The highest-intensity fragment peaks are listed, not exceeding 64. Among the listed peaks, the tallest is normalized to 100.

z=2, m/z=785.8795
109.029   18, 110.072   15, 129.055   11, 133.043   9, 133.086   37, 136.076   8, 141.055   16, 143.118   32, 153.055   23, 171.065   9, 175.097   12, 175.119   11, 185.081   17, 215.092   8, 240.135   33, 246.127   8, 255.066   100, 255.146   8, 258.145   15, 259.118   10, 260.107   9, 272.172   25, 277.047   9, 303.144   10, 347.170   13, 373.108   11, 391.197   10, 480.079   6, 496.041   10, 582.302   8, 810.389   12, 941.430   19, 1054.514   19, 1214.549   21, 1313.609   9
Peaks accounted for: 133.043 = imm(C(cam)), 136.076 = imm(Y), 175.119 = y1, 240.135 = b3-H2O, 255.146 = y2-NH3, 258.145 = b3, 272.172 = y2, 582.302 = y4, 810.389 = y6, 941.430 = y7, 1054.514 = y8, 1214.549 = y9, 1313.609 = y10
Rank 1: ASVVC[+57.0215]LMNNFYPR (confidence 99%)
PTMs: carbamidomethylation on C5 | Formula: C69H107N19O19S2 | Monoisotopic mass: 1569.7432 Da | Precursor mass error: +0.8 ppm | Explained intensity: 34% | Neutral mass: 1569.744 Da | Cleavage: one end was not made by the enzyme | Residues the ladder does not order: A1-V3, F10-Y11

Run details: Sample species: Rattus norvegicus. Conditions of this sample: method: nanoLC-MS/MS, data-dependent acquisition, label-free. The enzyme used for digestion was trypsin.